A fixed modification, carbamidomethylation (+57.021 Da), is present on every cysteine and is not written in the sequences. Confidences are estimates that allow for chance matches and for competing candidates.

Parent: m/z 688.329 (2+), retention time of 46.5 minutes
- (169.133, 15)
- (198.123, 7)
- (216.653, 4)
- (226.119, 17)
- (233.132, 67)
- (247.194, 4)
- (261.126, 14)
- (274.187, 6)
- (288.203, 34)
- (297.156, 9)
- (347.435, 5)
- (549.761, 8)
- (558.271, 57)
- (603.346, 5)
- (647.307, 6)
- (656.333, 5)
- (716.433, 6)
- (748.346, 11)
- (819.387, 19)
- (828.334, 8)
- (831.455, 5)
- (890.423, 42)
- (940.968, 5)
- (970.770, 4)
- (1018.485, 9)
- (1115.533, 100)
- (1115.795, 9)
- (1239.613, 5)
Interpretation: M[+15.9949]LPQAATEDDIR
Chance of being right: 0.99
Chemical formula: C56H94N16O22S; Theoretical neutral mass: 1374.6449 Da; Explained intensity: 83%; Bond coverage: 7 of 11; Source protein: RNA-binding protein 10 (RBM10, P98175); Location: 135-146; Organism: Homo sapiens; Observed mass: 1374.643 Da
Peak labels: {"y10+": 1115.53, "a2+": 233.13, "y10++": 558.27, "y8+": 890.42, "y2+": 288.20, "y7+": 819.39, "int PQ": 226.12, "b2+": 261.13, "y6+": 748.35, "y9+": 1018.49, "int PQA": 297.16, "y10-NH3++": 549.76, "int PQ-CO": 198.12, "y5+": 647.31, "precursor-CH4SO++": 656.33}

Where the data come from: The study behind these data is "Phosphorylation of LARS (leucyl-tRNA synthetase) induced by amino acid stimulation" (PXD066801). Species: Homo sapiens. Conditions of this sample: strain: HEK293T; material: cells; genotype: overexpression of FLAG-tagged LARS; extract: anti-FLAG affinity purification, in-gel digest of LARS band. Proteins were subjected to digestion with trypsin. The instrument was Orbitrap Eclipse.